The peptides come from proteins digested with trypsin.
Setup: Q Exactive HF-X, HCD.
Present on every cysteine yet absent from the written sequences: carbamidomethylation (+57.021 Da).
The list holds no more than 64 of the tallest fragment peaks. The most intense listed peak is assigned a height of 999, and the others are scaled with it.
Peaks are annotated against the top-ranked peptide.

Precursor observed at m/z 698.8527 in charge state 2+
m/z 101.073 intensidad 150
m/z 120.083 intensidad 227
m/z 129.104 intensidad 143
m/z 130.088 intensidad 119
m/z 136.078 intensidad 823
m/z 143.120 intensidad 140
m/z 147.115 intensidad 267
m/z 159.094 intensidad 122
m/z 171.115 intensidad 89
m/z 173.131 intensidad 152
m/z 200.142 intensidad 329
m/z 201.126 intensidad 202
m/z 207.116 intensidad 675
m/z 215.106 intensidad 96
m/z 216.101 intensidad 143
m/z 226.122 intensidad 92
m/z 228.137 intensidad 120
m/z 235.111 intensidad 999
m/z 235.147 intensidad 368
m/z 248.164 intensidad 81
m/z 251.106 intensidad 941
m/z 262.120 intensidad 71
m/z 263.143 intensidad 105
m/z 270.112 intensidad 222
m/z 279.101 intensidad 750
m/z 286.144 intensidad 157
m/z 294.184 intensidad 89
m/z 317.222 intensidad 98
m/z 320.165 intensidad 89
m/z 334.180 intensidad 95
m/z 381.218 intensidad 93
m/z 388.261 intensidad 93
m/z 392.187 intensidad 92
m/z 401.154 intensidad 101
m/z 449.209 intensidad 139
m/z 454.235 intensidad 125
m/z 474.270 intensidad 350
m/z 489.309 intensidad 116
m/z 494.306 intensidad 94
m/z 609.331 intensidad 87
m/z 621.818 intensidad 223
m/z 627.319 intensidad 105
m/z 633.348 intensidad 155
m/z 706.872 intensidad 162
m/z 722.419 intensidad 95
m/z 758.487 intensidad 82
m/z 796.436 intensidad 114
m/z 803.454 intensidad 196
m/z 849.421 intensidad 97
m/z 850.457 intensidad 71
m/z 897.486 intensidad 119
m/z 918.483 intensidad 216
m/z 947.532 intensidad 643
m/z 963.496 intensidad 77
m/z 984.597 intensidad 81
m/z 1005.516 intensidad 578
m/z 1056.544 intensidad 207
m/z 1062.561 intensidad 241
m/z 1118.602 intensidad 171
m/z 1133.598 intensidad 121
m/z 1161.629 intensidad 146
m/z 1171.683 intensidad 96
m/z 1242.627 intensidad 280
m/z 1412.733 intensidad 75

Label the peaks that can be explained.
147.115 [y1+ +K]; 317.222 [y3+ +GI]; 388.261 [y4+ +A]; 633.348 [y6+ +NM]; 803.454 [y8+ +GI]; 918.483 [y9+ +D]; 1005.516 [y10+ +S]; 1118.602 [y11+ +L]; 279.101 [b2+ +DY]; 392.187 [b3+ +L]; 129.104 [y1-H2O+]; 130.088 [y1-NH3+]; 251.106 [a2+]; 286.144 [DGI internal]; 136.078 [imm. Y]

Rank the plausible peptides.
DYLSDGINMAGIK (0.99)

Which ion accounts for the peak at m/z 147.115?
m/z: 147.115 | Ion: y1+ | Description: the last residue (K), charge 1+